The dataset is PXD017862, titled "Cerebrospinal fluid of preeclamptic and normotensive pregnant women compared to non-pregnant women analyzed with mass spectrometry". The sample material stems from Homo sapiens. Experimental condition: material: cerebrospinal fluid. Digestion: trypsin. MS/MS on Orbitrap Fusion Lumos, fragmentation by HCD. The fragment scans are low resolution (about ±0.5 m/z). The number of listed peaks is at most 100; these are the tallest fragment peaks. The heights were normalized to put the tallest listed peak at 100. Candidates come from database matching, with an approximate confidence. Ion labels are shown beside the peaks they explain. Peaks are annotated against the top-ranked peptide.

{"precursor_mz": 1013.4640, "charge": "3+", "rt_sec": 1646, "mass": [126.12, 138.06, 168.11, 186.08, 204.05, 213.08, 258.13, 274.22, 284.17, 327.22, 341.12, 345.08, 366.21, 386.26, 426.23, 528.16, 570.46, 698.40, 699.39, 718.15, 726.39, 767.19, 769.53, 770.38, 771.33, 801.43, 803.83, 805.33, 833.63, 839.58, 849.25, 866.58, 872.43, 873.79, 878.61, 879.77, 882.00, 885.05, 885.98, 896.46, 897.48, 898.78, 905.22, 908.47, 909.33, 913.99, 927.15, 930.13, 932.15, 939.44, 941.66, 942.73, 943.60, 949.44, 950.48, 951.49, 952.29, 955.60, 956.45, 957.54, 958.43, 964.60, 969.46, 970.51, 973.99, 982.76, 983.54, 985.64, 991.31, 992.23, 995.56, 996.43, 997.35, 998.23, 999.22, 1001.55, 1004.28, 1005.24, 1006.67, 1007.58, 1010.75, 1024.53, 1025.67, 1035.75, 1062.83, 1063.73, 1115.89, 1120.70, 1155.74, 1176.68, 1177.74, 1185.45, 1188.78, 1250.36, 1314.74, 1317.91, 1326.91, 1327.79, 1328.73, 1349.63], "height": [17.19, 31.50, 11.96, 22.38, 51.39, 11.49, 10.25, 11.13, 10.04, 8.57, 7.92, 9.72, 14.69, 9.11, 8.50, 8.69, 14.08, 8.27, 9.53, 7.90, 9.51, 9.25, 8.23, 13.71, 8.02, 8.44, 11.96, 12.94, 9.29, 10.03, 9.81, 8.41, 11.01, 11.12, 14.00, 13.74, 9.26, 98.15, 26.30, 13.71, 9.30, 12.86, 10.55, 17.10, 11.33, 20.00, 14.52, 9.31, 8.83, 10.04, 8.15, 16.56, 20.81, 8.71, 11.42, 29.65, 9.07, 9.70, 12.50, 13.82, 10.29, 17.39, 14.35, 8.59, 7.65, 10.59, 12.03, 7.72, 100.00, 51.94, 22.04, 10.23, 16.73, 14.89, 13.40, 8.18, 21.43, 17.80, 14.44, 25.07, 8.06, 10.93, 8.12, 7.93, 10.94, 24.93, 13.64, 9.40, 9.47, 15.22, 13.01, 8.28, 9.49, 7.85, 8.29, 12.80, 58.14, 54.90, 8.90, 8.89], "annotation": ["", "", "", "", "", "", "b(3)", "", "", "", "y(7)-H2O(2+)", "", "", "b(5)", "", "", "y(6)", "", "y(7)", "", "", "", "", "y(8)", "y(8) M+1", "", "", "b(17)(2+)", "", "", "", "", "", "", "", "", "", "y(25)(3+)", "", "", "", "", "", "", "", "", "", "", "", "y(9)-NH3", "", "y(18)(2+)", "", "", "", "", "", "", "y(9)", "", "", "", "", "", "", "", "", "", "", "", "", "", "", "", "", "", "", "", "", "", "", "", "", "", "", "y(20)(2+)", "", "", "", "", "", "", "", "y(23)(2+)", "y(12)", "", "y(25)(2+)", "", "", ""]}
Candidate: GEAGAPGEEDIQ(+0.98)GPTKADTEKWAEGGGHSR - moderate; alternatively GEAGAPGEEDIQGPTKADTEKWAEGGGHSR with an M+1 precursor - very weak
Protein: Secretogranin-1 (CHGB, P05060) | Location: 102-131 | Species: Homo sapiens | Precursor neutral mass: 3037.370 Da